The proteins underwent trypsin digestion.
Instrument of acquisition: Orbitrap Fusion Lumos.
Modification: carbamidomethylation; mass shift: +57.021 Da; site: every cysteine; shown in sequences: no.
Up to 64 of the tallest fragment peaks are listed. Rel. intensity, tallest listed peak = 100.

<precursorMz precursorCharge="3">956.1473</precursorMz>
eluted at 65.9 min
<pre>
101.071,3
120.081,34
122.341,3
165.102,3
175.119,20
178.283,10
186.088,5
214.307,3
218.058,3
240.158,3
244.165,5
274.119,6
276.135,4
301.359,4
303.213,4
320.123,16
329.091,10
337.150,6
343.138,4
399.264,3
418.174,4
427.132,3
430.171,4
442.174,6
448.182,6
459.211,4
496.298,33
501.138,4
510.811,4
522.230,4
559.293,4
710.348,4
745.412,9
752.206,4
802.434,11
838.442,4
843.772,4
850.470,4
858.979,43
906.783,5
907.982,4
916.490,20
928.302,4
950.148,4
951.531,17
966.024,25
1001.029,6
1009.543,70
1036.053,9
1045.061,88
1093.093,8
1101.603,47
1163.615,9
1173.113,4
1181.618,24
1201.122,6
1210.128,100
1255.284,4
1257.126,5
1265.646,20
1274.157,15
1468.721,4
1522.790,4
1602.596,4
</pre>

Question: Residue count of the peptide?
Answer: Its length is 26 residues.

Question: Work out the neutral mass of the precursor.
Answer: Applying (m/z − 1.00728) × 3 yields 2865.420 Da.

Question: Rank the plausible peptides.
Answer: DGFQGCLASVDLNGRLPDLINDALHR
Confidence: firm

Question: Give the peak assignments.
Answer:
- 101.071: Q immonium
- 120.081: F immonium
- 175.119: y1
- 186.088: int. QG
- 218.058: int. GC
- 276.135: int. FQ
- 320.123: b3
- 430.171: b4-18
- 448.182: b4
- 496.298: y4
- 745.412: y13^2
- 802.434: y14^2
- 850.470: y15-17^2
- 858.979: y15^2
- 907.982: y16-17^2
- 916.490: y16^2
- 950.148: parent-18^3
- 951.531: y8
- 966.024: y17^2
- 1001.029: y18-17^2
- 1009.543: y18^2
- 1036.053: y19-18^2
- 1045.061: y19^2
- 1093.093: y20-17^2
- 1101.603: y20^2
- 1163.615: y10
- 1173.113: y21-17^2
- 1181.618: y21^2
- 1201.122: y22-18^2
- 1210.128: y22^2
- 1265.646: y23-17^2
- 1274.157: y23^2

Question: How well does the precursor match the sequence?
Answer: Compared with the calculated m/z (956.1470), the error amounts to +0.3 ppm.

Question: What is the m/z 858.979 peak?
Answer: The peak at m/z 858.979 is assigned to y15^2, which represents the last 15 residues (LNGRLPDLINDALHR), charge 2+.

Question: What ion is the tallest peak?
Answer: The m/z 1210.128 peak is y22^2, meaning the last 22 residues (GCLASVDLNGRLPDLINDALHR), charge 2+.